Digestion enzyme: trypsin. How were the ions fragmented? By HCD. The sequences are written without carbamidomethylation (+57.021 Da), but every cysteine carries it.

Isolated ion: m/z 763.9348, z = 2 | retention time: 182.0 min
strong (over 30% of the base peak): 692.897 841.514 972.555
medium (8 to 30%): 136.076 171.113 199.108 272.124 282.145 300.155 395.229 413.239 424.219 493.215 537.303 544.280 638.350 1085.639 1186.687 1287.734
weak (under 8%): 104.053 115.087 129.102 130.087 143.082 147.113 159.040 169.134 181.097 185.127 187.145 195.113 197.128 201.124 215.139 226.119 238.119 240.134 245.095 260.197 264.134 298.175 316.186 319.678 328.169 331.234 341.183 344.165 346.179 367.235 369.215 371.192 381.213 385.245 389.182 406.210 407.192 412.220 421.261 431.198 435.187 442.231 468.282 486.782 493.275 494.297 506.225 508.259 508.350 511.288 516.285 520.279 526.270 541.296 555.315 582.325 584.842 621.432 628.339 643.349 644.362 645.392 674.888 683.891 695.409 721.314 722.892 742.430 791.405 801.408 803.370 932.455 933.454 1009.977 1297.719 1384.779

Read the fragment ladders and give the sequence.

With a charge of 2+, the precursor at m/z 763.9348 amounts to 1525.855 Da as a neutral molecule.

We read the y series from the C-terminus, starting from water plus a proton (19.018):
y1 147.113: +128.095 = K
y2 260.197: +113.084 = L/I
y3 331.234: +71.037 = A
y? 645.392: +314.158 = a gap that may be K + W (this step gives no order)
y? 841.514: +196.122 = a gap that may be P + V (this step gives no order)
y? 972.555: +131.041 = M
y? 1085.639: +113.084 = L/I
y? 1186.687: +101.048 = T
y? 1287.734: +101.047 = T
y? 1384.779: +97.045 = P
Delta mass, final y ion to intact peptide (MH+): 142.08 = perhaps A + A

Beginning at a proton (1.007), read the b ions from the N-terminus:
b? 143.082: +142.075 = perhaps A + A
b? 240.134: +97.052 = P
b? 341.183: +101.049 = T
b? 442.231: +101.048 = T
b? 555.315: +113.084 = L/I

Partial sequence: <gap 142.075>PTTLM<gap 196.122><gap 314.158>ALK. Any L could be I.

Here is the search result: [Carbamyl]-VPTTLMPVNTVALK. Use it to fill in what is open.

142.075 Da is [Carbamyl]-V, whose residues add up to 142.074.
196.122 Da is PV, whose residues add up to 196.121.
314.158 Da is NTV, whose residues add up to 314.159.
Total: 1525.854 Da calculated, 1525.855 Da from the precursor.

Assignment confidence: 0.99
Peak annotations:
| m/z | ion |
|---|---|
| 104.05 | immonium M |
| 115.09 | a1 |
| 129.10 | y1-H2O |
| 130.09 | y1-NH3 |
| 143.08 | b1 |
| 147.11 | y1 |
| 169.13 | int. PV-CO |
| 171.11 | int. VA |
| 181.10 | int. PT-H2O |
| 185.13 | int. AL |
| 187.15 | int. TL-CO |
| 197.13 | int. PV |
| 199.11 | int. PT |
| 201.12 | int. TV |
| 215.14 | int. TL |
| 240.13 | b2 |
| 260.20 | y2 |
| 282.15 | int. PTT-H2O |
| 298.18 | int. TTL-H2O |
| 300.16 | int. PTT |
| 316.19 | int. TTL |
| 328.17 | int. MPV |
| 331.23 | y3 |
| 341.18 | b3 |
| 346.18 | int. TLM |
| 385.25 | int. TVAL |
| 412.22 | int. PVNT |
| 413.24 | int. PTTL |
| 421.26 | y8 2+ |
| 424.22 | b4-H2O |
| 442.23 | b4 |
| 486.78 | y9 2+ |
| 511.29 | int. PVNTV |
| 537.30 | b5-H2O |
| 544.28 | int. PTTLM |
| 555.32 | b5 |
| 582.33 | int. PVNTVA |
| 584.84 | y11-H2O 2+ |
| 645.39 | y6 |
| 683.89 | y13-H2O 2+ |
| 692.90 | y13 2+ |
| 841.51 | y8 |
| 972.56 | y9 |
| 1085.64 | y10 |
| 1186.69 | y11 |
| 1287.73 | y12 |
| 1384.78 | y13 |